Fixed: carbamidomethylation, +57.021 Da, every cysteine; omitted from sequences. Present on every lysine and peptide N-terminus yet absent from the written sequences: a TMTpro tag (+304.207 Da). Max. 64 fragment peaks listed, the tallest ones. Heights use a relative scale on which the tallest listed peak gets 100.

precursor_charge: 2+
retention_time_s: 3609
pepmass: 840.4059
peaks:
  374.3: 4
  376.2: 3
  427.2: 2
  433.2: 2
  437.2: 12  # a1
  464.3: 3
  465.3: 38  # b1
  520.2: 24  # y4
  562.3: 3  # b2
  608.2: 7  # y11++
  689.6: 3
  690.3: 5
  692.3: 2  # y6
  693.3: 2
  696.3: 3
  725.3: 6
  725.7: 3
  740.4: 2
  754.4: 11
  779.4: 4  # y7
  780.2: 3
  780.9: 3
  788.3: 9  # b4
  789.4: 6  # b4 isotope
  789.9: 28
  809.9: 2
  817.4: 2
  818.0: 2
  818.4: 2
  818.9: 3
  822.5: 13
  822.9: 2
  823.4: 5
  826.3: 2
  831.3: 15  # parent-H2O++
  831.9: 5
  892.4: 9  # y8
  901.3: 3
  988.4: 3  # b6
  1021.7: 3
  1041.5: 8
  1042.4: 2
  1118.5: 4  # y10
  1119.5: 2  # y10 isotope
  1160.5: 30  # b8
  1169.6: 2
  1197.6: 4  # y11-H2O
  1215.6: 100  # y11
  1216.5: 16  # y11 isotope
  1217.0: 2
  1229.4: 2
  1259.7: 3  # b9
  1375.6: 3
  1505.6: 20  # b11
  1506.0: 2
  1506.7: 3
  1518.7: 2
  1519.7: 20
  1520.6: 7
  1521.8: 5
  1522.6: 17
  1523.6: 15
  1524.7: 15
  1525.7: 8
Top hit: CPPELSGDVMDR
Confidence: confident, 99%
Lower-ranked matches: none close
Modifications: only the fixed ones
Share of listed intensity explained: 56%
Protein match: Cell shape-determining protein MreB (mreB, A0A291Q8E6)
Position in protein: 268-279
Protein's organism: Streptomyces formicae
Precursor neutral mass: 1678.797 Da
Order not fixed by the main ion series: P3-E4, G7-D8, M10-D11

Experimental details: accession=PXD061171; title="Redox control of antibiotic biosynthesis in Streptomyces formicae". The sample was taken from Streptomyces formicae. The proteins were cleaved with trypsin. MS/MS on Orbitrap Eclipse, fragmentation by CID. The fragment scans are low resolution (about ±0.5 m/z).